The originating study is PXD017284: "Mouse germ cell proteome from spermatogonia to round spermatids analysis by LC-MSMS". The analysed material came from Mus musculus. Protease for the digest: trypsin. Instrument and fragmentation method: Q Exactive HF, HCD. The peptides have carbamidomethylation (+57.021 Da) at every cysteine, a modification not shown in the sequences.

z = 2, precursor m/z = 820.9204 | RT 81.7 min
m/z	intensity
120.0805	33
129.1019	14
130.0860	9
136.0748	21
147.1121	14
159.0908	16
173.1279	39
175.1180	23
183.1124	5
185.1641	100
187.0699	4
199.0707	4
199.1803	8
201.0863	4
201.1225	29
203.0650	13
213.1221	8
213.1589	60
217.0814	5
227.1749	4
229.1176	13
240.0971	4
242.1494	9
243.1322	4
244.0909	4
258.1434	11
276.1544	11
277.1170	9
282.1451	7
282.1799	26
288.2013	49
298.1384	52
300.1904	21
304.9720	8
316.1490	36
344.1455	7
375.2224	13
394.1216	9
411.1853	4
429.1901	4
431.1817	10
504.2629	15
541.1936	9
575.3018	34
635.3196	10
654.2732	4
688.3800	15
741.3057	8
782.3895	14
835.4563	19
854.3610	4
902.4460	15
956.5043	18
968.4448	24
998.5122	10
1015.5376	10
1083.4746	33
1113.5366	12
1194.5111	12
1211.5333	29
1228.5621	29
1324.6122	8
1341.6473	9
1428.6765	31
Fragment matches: 147.11 -> y_1 +K, 276.15 -> y_2 +E, 375.22 -> y_3 +V, 504.26 -> y_4 +E, 575.30 -> y_5 +A, 688.38 -> y_6 +I, 835.46 -> y_7 +F, 998.51 -> y_8 +Y, 1113.54 -> y_9 +D, 1228.56 -> y_10 +D, 1341.65 -> y_11 +L, 1428.68 -> y_12 +S, 213.16 -> b_2 +VL, 300.19 -> b_3 +S, 129.10 -> y_1-H2O, 130.09 -> y_1-NH3, 258.14 -> y_2-H2O, 1211.53 -> y_10-NH3, 1324.61 -> y_11-NH3, 282.18 -> b_3-H2O, 185.16 -> a_2, 173.13 -> internal LS-CO, 183.11 -> internal LS-H2O, 201.09 -> internal AE, 201.12 -> internal LS, 229.12 -> internal LD, 298.14 -> internal SLD-H2O, 316.15 -> internal SLD, 344.15 -> internal LDD, 394.12 -> internal DDY, 541.19 -> internal DDYF, 120.08 -> immonium F, 136.07 -> immonium Y
Peptide call: VLSLDDYFIAEVEK, 99%
Modifications: none; Elemental formula: C76H117N15O25; Calculated mass: 1639.8345 Da; Precursor mass error: -5.0 ppm; Backbone bonds with an ion: 12 of 13; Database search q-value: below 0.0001; Organism: Mus musculus; Observed mass: 1639.826 Da; Residues whose order the peaks leave open: V1-L2